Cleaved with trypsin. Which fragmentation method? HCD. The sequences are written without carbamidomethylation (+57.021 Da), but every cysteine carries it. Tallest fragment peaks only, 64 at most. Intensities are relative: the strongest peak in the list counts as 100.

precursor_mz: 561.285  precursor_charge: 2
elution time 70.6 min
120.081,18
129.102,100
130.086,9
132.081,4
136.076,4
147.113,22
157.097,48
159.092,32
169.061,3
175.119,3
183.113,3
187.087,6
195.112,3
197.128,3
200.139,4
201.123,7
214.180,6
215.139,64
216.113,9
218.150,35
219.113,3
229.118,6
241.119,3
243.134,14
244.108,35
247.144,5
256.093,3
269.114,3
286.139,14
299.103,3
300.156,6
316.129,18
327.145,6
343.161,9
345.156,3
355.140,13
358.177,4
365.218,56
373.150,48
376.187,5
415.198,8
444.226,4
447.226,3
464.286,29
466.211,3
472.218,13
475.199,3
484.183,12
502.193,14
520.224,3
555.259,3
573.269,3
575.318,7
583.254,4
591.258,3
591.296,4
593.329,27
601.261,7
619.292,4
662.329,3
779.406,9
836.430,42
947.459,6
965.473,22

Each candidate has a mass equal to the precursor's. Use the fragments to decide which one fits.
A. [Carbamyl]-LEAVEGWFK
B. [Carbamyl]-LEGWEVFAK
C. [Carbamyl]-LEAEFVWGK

Option: B; peptide: [Carbamyl]-LEGWEVFAK. The counts of b and y ions that match are 5 for A, 11 for B and 5 for C.

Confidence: firm, 99%
Ion assignments:
mz,ion
120.08,Imm-F
129.10,a1
130.09,y1-NH3
147.11,y1
157.10,b1
159.09,Imm-W
200.14,y2-H2O
201.12,y2-NH3
216.11,int. GW-CO
218.15,y2
219.11,int. FA
229.12,int. EV
244.11,int. GW
247.14,int. VF
286.14,b2
316.13,int. WE
343.16,b3
355.14,int. EGW-H2O
358.18,int. EVF-H2O
365.22,y3
373.15,int. EGW
376.19,int. EVF
415.20,int. WEV
447.23,int. EVFA
464.29,y4
472.22,int. GWEV
502.19,int. EGWE
575.32,y5-H2O
593.33,y5
779.41,y6
836.43,y7
947.46,y8-H2O
965.47,y8